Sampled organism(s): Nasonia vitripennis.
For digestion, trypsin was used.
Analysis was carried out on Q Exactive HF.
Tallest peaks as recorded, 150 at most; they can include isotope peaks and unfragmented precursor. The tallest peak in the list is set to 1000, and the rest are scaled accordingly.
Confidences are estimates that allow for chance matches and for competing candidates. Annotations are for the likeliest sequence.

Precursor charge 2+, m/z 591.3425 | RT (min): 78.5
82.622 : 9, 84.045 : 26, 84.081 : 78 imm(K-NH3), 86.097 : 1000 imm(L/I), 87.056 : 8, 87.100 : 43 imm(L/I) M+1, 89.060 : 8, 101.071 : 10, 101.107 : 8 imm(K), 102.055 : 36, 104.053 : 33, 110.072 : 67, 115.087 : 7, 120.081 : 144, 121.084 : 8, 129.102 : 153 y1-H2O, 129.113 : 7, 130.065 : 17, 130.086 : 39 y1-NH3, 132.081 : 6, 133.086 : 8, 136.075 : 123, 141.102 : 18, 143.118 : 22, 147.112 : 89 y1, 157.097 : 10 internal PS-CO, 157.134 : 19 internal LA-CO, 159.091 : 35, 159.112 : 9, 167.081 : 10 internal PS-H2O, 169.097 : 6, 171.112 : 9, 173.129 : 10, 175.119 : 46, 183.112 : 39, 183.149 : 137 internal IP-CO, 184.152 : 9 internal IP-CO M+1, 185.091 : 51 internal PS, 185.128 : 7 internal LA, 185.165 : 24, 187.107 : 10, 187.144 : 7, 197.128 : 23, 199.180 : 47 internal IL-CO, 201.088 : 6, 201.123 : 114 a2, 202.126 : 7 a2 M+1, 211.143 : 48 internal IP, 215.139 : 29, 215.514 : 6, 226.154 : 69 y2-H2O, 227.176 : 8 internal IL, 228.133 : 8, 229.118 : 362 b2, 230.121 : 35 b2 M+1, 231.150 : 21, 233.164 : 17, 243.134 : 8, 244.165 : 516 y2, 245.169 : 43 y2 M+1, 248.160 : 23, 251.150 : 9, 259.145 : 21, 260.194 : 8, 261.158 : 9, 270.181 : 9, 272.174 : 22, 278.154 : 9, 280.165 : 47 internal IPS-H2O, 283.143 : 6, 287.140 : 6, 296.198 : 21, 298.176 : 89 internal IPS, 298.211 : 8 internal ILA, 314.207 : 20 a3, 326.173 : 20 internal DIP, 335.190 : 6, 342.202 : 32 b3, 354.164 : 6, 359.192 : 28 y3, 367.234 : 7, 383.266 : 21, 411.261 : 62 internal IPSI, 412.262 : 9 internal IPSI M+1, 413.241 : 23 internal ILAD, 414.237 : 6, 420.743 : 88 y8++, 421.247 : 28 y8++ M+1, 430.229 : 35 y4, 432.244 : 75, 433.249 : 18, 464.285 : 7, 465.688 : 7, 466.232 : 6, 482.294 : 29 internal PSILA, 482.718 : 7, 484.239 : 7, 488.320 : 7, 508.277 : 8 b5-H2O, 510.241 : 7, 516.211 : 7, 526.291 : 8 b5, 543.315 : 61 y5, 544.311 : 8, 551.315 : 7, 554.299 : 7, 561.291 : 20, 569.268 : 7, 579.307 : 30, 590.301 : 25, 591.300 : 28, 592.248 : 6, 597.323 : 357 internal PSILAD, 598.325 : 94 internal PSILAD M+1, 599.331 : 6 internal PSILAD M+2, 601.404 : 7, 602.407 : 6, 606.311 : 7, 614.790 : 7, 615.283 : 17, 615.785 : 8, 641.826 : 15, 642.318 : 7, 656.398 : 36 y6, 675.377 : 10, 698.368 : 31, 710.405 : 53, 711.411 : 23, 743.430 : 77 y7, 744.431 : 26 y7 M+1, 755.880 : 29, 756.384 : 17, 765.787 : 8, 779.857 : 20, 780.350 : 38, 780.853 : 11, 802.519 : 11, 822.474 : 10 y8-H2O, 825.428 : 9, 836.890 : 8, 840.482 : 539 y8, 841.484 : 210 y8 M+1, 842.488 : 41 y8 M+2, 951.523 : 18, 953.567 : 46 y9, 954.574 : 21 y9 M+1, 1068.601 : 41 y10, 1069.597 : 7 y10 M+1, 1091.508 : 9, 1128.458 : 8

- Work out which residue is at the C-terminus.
  Lysine [K].

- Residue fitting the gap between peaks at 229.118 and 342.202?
  A gap of 113.084 fits leucine or isoleucine (L/I), residue mass 113.084.

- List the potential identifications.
  IDIPSILADPK (very strong, 99%)

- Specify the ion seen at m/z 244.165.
  That's y2 at m/z 244.165, in other words the last 2 residues (PK), charge 1+.

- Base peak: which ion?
  Ion imm(L/I) is the peak at m/z 86.097: the immonium ion of leucine or isoleucine.